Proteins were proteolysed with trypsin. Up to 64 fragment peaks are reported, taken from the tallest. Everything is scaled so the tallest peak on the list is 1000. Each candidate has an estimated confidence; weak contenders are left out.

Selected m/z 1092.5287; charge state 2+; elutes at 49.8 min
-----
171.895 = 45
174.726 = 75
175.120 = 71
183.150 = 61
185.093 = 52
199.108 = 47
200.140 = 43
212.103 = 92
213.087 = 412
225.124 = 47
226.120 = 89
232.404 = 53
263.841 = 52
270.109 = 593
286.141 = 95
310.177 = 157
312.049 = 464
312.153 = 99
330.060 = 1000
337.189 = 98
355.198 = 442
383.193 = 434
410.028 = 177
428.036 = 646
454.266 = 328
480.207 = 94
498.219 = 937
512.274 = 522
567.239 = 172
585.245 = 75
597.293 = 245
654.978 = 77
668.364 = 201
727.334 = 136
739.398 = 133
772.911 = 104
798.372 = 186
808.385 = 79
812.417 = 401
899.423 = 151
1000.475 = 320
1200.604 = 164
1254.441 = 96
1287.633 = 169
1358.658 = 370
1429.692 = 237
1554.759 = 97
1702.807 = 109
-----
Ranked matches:
1. VPDGLDSAAASSITC[Carbamidomethyl]AGVTTYK | confident
Formula: C92H150N24O35S
Calculated monoisotopic mass: 2183.0416 Da
Bonds covered: 13 of 21
Precursor neutral mass: 2183.043 Da
Fragment ions: {"y2": 310.177, "y4": 512.274, "y6": 668.364, "y7": 739.398, "y8": 899.423, "y9": 1000.475, "y11": 1200.604, "y12": 1287.633, "y13": 1358.658, "y14": 1429.692, "y17": 1702.807, "b3": 312.153, "b6": 597.293, "b9-H2O": 808.385, "int. PDG": 270.109, "int. DGL": 286.141, "int. PDGL": 383.193, "int. PDGLD": 498.219}